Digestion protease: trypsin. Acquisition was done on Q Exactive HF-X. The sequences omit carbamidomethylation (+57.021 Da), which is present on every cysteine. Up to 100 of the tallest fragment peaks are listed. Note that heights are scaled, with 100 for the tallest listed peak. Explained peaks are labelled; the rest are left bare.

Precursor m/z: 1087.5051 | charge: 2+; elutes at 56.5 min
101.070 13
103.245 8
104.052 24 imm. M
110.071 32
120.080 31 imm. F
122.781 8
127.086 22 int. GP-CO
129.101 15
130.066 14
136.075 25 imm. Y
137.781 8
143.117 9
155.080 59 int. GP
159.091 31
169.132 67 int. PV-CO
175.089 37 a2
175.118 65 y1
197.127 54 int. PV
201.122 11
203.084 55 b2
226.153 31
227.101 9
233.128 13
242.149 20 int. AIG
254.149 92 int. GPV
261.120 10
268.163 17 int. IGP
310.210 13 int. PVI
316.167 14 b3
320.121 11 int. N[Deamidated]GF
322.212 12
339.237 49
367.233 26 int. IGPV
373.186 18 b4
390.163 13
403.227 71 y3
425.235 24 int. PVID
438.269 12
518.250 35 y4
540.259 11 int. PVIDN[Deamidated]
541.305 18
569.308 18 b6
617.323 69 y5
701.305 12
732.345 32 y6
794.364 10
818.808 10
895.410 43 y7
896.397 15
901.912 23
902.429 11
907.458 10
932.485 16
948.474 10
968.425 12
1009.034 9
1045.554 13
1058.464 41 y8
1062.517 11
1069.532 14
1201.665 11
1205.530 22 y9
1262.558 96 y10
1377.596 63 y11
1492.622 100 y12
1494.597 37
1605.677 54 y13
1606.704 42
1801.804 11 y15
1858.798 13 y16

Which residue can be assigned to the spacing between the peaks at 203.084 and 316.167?
The residue mass of leucine or isoleucine (L/I) is 113.084, which matches the gap of 113.083.

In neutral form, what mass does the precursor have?
2172.996 Da; that is (m/z − 1.00728) times 2.

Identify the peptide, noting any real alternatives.
MAIGPVIDN[Deamidated]GFYYDVDIDR
Confidence in the match: 99%

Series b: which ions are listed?
b2, b3, b4 and b6.

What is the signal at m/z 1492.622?
The peak at m/z 1492.622 is the ion y12, which here means the last 12 residues (DNGFYYDVDIDR), charge 1+.

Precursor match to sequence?
The mass error is -3.7 ppm, as the calculated m/z is 1087.5092.

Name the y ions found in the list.
y1, y3, y4, y5, y6, y7, y8, y9, y10, y11, y12, y13, y15 and y16.